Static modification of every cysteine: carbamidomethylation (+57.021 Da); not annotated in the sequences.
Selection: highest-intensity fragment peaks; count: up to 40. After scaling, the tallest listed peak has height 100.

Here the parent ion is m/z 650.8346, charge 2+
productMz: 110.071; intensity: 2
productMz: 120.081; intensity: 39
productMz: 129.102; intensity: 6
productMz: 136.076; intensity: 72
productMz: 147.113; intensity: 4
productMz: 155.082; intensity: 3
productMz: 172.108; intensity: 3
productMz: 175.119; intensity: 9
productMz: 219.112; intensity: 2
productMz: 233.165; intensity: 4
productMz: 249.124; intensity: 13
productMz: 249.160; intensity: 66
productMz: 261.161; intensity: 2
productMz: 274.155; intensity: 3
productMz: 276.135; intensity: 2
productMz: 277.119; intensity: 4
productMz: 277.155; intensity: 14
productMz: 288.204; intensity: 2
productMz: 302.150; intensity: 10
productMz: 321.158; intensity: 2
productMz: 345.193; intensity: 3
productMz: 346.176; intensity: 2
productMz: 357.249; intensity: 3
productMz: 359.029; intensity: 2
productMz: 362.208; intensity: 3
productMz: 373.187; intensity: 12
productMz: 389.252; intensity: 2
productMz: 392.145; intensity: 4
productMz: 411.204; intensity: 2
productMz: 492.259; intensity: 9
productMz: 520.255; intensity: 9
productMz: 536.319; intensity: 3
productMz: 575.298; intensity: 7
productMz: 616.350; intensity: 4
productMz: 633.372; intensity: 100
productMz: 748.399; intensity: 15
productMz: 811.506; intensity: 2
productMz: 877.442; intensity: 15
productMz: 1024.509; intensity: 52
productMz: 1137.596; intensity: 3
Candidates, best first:
- YIFEDPFTIR [high, 99%]
Monoisotopic mass: 1299.6499 Da
Share of listed intensity explained: 83%
Bond coverage: 9 of 9
Protein: ATP-dependent 6-phosphofructokinase, muscle type (PFKM, Q0IIG5)
Species: Bos taurus
Termini: one end was not made by the enzyme
Interpreted peaks:
productMz: 110.071; intensity: 2; annotation: n/a
productMz: 120.081; intensity: 39; annotation: imm(F)
productMz: 129.102; intensity: 6; annotation: n/a
productMz: 136.076; intensity: 72; annotation: imm(Y)
productMz: 147.113; intensity: 4; annotation: n/a
productMz: 155.082; intensity: 3; annotation: n/a
productMz: 172.108; intensity: 3; annotation: n/a
productMz: 175.119; intensity: 9; annotation: y1+
productMz: 219.112; intensity: 2; annotation: n/a
productMz: 233.165; intensity: 4; annotation: int IF-CO
productMz: 249.124; intensity: 13; annotation: int FT
productMz: 249.160; intensity: 66; annotation: a2+
productMz: 261.161; intensity: 2; annotation: int IF
productMz: 274.155; intensity: 3; annotation: n/a
productMz: 276.135; intensity: 2; annotation: n/a
productMz: 277.119; intensity: 4; annotation: int FE
productMz: 277.155; intensity: 14; annotation: b2+
productMz: 288.204; intensity: 2; annotation: y2+
productMz: 302.150; intensity: 10; annotation: n/a
productMz: 321.158; intensity: 2; annotation: n/a
productMz: 345.193; intensity: 3; annotation: n/a
productMz: 346.176; intensity: 2; annotation: int PFT
productMz: 357.249; intensity: 3; annotation: n/a
productMz: 359.029; intensity: 2; annotation: n/a
productMz: 362.208; intensity: 3; annotation: int FTI
productMz: 373.187; intensity: 12; annotation: n/a
productMz: 389.252; intensity: 2; annotation: y3+
productMz: 392.145; intensity: 4; annotation: int FED
productMz: 411.204; intensity: 2; annotation: n/a
productMz: 492.259; intensity: 9; annotation: n/a
productMz: 520.255; intensity: 9; annotation: n/a
productMz: 536.319; intensity: 3; annotation: y4+
productMz: 575.298; intensity: 7; annotation: n/a
productMz: 616.350; intensity: 4; annotation: y5-NH3+
productMz: 633.372; intensity: 100; annotation: y5+
productMz: 748.399; intensity: 15; annotation: y6+
productMz: 811.506; intensity: 2; annotation: n/a
productMz: 877.442; intensity: 15; annotation: y7+
productMz: 1024.509; intensity: 52; annotation: y8+
productMz: 1137.596; intensity: 3; annotation: y9+

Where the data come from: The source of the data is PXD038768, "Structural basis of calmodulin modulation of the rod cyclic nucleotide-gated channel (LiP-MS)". Taxonomy: Bos taurus. The sample: material: rod outer segment membranes. Digested with trypsin. Note that the data were acquired on Orbitrap Exploris 480 with HCD fragmentation.